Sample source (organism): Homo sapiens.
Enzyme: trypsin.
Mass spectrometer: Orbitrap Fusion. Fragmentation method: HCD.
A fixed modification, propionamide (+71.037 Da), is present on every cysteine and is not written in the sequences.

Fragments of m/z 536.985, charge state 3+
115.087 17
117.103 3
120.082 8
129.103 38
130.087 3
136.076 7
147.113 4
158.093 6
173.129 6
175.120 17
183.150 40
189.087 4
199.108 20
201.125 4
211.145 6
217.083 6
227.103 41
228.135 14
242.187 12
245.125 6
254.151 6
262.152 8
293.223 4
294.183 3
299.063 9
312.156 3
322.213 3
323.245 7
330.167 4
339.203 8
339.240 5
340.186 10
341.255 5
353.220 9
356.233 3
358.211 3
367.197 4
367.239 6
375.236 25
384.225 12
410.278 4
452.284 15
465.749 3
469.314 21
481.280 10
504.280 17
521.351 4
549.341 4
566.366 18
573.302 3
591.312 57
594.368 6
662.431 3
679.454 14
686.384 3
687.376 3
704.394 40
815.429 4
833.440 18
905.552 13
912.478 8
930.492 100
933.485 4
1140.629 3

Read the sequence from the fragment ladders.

Converting the precursor at m/z 536.985 (3+) to neutral mass gives 1607.933 Da.

y ions read from the C-terminal end; the starting point is water plus a proton (19.018):
y1 175.120: +156.102 = R
y2 262.152: +87.032 = S
y3 375.236: +113.084 = L/I
y4 504.280: +129.044 = E
y5 591.312: +87.032 = S
y6 704.394: +113.082 = L/I
y7 833.440: +129.046 = E
y8 930.492: +97.052 = P
y10 1140.629: +210.137 = tentatively L/I + P, order unknown
From the last y ion to the intact peptide (MH+): 468.31 = an unassigned stretch

For the b series, read from the N-terminus and start from a proton (1.007):
b2 242.187: +241.180 = tentatively K + L/I, order unknown
b3 341.255: +99.068 = V
b4 469.314: +128.059 = Q
b5 566.366: +97.052 = P
b6 679.454: +113.088 = L/I
b8 905.552: +226.098 = tentatively E + P, order unknown

Reading, N- to C-terminus: [gap 241.180]VQPLPELSELSR (unresolved stretches are given as masses). L = Leu or Ile.

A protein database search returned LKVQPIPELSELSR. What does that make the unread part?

- LK: calculated 241.179, observed 241.180
The peptide's calculated mass is 1607.925 Da.

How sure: 95%
Explained peaks:
158.093 y1-NH3
173.129 int. LS-CO
175.120 y1
183.150 int. PI-CO
189.087 int. SE-CO
199.108 int. PE-CO
201.125 int. LS
211.145 int. PI
217.083 int. SE
227.103 int. PE
228.135 int. VQ
242.187 b2
245.125 y2-NH3
262.152 y2
312.156 int. ELS-H2O
323.245 b3-H2O
330.167 int. ELS
339.203 int. QPI
340.186 int. IPE
341.255 b3
356.233 int. KVQ
358.211 y3-NH3
375.236 y3
452.284 b4-NH3
465.749 y8^2
469.314 b4
504.280 y4
549.341 b5-NH3
566.366 b5
573.302 y5-H2O
591.312 y5
662.431 b6-NH3
679.454 b6
686.384 y6-H2O
687.376 y6-NH3
704.394 y6
815.429 y7-H2O
833.440 y7
905.552 b8
912.478 y8-H2O
930.492 y8
1140.629 y10